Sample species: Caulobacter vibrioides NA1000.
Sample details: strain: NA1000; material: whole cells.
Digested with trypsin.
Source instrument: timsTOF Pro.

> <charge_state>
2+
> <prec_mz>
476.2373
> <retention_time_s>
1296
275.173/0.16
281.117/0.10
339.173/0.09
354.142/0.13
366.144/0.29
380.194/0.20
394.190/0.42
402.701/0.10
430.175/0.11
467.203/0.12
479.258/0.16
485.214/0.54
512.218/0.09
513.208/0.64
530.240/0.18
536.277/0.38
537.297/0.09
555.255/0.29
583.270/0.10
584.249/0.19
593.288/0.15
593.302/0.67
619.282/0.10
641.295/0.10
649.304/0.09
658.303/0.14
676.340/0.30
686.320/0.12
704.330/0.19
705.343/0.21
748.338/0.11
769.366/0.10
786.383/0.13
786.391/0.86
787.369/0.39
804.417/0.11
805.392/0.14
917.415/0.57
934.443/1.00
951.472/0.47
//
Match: FQT(-18.01)GGGFAGK
Assignment confidence: 90%
Close rivals: none close
Modified residues: dehydration on T3; Elemental formula: C44H62N12O12; Share of listed intensity explained: 43%; Protein: OAR protein (CCNA_00974, A0A0H3C6X0); Measured neutral mass: 950.460 Da; Order not shown by the fragments: G9-K10
Annotated peaks:
* 275.17 = y3 +AGK
* 479.26 = y5 +GF
* 536.28 = y6 +G
* 593.30 = y7 +G
* 676.34 = y8 +T(-18.01)
* 402.70 = y9++ +Q
* 530.24 = b6
* 748.34 = b8 +FA
* 786.39 = y9-H2O
* 787.37 = y9-NH3
* 394.19 = y9-NH3++
* 512.22 = b6-H2O
* 513.21 = b6-NH3